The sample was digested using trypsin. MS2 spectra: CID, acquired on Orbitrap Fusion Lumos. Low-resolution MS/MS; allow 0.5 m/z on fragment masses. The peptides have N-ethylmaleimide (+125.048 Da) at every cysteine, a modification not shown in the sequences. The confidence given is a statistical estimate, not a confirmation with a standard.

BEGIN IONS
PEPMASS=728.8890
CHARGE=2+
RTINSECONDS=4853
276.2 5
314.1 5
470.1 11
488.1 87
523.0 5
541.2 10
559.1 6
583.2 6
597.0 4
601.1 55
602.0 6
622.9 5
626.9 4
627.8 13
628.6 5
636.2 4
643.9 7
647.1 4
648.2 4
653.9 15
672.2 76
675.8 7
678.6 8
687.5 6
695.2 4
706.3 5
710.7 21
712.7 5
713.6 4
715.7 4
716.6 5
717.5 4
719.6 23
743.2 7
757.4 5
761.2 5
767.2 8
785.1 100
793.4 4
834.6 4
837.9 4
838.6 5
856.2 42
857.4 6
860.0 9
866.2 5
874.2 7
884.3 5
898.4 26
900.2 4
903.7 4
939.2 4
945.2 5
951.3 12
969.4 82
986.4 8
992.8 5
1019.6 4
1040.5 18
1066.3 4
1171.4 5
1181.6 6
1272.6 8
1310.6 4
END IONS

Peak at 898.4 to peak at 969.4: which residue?
They sit 71.0 apart, and that matches alanine (A) (residue mass 71.0).

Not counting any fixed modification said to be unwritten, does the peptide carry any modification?
Modifications to report: none.

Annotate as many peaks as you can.
601.1 y5, 898.4 y8 +IIA, 969.4 y9 +A, 1040.5 y10 +A, 1171.4 y11 +M, 1272.6 y12 +T, 559.1 b6, 856.2 b9 +IIA, 1066.3 b11 +LP, 1181.6 b12 +D, 1310.6 b13 +E, 583.2 y5-H2O, 627.8 y12-H2O²⁺, 541.2 b6-H2O, 767.2 b8-H2O, 951.3 b10-H2O, 470.1 y4-H2O or b5-H2O, 488.1 y4 or b5, 672.2 y6 or b7, 785.1 y7 or b8, 719.6 p-H2O²⁺, 602.0 y5 iso1, 857.4 b9 iso1

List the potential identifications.
PSTMAAIIALPDEK
Estimated probability: 99%

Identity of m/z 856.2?
m/z 856.2 is due to b9, that is, the first 9 residues (PSTMAAIIA), charge 1+.

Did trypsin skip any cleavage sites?
Count: 0.

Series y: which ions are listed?
y5, y8, y9, y10, y11 and y12.